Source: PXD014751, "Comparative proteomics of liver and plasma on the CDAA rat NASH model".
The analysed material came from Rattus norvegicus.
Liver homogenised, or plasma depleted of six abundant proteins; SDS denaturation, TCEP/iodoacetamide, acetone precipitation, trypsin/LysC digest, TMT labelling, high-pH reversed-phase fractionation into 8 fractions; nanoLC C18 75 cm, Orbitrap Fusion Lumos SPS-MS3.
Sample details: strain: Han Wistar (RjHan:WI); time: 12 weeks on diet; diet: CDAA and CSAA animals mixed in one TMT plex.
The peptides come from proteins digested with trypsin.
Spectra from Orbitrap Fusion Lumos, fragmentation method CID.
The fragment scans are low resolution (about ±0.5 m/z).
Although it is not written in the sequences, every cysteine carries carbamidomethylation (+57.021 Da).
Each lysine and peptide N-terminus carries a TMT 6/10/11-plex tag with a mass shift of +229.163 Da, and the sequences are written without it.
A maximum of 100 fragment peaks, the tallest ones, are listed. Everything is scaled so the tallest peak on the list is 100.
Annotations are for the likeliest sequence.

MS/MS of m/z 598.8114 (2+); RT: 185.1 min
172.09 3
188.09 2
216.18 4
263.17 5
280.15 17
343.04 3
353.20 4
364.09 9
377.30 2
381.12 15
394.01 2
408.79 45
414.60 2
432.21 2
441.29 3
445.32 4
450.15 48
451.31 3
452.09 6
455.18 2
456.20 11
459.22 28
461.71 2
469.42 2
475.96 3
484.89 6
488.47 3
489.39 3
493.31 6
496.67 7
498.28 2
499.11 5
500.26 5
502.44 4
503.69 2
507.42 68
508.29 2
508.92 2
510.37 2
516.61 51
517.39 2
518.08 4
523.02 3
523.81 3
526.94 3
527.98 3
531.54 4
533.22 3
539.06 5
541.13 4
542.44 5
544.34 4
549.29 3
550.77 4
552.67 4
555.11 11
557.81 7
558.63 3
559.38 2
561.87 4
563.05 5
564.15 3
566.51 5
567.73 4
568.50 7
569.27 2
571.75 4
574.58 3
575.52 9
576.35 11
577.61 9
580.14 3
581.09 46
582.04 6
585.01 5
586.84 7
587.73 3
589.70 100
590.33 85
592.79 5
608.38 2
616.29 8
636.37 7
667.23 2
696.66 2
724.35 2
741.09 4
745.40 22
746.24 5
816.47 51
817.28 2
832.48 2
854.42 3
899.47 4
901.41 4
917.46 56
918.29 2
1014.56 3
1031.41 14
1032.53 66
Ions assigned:
280.15: y2 +NF
381.12: y3 +T
452.09: y4 +A
581.09: y5 +E
854.42: y7 +IC
456.20: b2 +LI
616.29: b3 +C
745.40: b4 +E
816.47: b5 +A
917.46: b6 +T
1031.41: b7 +N
364.09: y3-NH3
899.47: b6-H2O
1014.56: b7-NH3
589.70: prec-H2O++
582.04: y5 13C
746.24: b4 13C
817.28: b5 13C
918.29: b6 13C
Proposed sequence: LICEATNF
Estimated probability: 99%
Calculated mass: 1195.6110 Da | Share of listed intensity explained: 36%